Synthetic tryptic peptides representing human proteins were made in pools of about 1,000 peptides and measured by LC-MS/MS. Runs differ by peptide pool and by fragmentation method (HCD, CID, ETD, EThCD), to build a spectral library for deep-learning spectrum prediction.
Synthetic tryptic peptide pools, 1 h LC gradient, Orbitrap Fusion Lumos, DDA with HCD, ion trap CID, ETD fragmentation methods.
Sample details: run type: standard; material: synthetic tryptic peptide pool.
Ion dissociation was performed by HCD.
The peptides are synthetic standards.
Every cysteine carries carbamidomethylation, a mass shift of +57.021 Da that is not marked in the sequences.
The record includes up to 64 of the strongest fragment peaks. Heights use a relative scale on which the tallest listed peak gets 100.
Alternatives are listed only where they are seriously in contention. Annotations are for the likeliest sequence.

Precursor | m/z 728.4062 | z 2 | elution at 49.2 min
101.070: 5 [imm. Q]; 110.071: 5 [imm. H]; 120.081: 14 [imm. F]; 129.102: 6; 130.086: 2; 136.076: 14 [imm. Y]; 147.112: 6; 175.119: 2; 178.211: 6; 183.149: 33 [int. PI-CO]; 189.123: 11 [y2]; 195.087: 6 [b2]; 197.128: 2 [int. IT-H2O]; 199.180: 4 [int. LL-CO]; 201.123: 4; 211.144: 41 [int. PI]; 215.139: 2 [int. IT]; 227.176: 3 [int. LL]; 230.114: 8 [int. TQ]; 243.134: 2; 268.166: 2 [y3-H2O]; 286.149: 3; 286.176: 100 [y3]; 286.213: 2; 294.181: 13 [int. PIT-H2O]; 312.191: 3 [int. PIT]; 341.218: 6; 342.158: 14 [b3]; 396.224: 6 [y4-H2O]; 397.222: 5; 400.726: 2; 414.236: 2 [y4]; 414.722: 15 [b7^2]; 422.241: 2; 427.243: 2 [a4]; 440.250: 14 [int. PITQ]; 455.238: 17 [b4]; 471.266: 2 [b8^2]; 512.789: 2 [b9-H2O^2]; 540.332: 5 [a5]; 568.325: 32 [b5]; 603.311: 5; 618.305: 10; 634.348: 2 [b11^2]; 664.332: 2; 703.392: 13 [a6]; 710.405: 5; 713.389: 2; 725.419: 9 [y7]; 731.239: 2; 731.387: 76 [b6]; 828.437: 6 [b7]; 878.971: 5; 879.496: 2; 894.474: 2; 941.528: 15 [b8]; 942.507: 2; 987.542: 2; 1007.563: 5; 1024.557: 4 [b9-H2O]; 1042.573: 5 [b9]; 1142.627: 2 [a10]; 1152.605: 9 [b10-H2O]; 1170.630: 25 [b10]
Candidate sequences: {"GHFLLYPITQPLG": "secure"}
PTMs: none
Chemical formula: C71H106N16O17
Matched intensity: 86%
Precursor neutral mass: 1454.798 Da
Residues whose order the peaks leave open: G1-H2, L12-G13